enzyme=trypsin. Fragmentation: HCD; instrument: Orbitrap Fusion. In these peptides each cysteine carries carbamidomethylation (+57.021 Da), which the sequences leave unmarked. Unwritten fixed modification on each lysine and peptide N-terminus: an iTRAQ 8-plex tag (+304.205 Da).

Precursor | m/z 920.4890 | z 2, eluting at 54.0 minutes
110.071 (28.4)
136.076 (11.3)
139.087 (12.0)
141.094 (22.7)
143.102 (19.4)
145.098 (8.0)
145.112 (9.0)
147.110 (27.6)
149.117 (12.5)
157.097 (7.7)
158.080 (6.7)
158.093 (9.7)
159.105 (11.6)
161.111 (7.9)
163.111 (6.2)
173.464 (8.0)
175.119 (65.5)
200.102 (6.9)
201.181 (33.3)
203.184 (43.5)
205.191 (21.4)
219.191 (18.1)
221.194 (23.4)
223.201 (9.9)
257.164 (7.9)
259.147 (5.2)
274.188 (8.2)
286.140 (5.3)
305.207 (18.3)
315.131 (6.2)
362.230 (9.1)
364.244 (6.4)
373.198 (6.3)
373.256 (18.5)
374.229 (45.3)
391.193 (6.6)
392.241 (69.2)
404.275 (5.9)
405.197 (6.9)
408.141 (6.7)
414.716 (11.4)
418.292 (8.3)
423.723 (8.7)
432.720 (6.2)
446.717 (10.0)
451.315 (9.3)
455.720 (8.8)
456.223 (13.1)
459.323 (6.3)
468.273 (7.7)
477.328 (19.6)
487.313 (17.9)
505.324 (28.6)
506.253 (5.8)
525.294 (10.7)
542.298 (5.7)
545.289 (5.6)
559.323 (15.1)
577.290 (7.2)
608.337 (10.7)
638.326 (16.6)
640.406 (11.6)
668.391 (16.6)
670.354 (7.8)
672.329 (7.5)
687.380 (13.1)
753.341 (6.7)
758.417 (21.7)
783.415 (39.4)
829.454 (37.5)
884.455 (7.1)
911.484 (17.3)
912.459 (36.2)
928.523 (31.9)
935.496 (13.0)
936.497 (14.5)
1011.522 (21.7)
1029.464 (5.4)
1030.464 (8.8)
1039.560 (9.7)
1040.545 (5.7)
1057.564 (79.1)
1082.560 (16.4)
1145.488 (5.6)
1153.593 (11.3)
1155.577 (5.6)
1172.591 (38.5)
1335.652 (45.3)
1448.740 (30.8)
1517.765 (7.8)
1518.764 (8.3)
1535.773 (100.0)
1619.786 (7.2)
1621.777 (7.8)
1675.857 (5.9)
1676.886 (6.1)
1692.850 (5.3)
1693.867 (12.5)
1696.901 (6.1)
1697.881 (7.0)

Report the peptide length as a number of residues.
It has 14 residues.

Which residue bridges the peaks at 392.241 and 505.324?
Subtraction gives 113.083, which matches the residue mass of leucine or isoleucine (L/I) (113.084).

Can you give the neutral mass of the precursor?
1838.963 Da, calculated as (m/z − 1.00728) × 2.

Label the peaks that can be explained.
y1 +R 175.119 | y2 +V 274.188 | y3 +V 373.256 | y5 +GE 559.323 | y6 +Q 687.380 | y7 +A 758.417 | y8 +A 829.454 | y9 +V 928.523 | y10 +E 1057.564 | y11 +D 1172.591 | y12 +Y 1335.652 | y13 +L 1448.740 | b1 +S 392.241 | b2 +L 505.324 | b3 +Y 668.391 | b4 +D 783.415 | b5 +E 912.459 | b6 +V 1011.522 | b7 +A 1082.560 | b8 +A 1153.593 | y1-NH3 158.093 | y2-NH3 257.164 | y5-NH3 542.298 | y6-NH3 670.354 | y10-H2O 1039.560 | y10-NH3 1040.545 | y11-NH3 1155.577 | b2-H2O 487.313 | a2 477.328 | prec-H2O 2+ 911.484 | int. AQ 200.102 | int. GEV 286.140 | int. QGE 315.131 | int. YDE 408.141 | Y immonium 136.076

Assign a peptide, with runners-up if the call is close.
* SLYDEVAAQGEVVR, almost certain

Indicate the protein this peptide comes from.
Bifunctional glutamate/proline--tRNA ligase (EPRS1, A0A8D1MZQ5), residues 857 to 870 (shared; other genes: 9).

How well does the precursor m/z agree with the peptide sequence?
That is an error of -2.5 ppm, since the calculated m/z is 920.4913.

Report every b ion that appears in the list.
b1, b2, b3, b4, b5, b6, b7 and b8.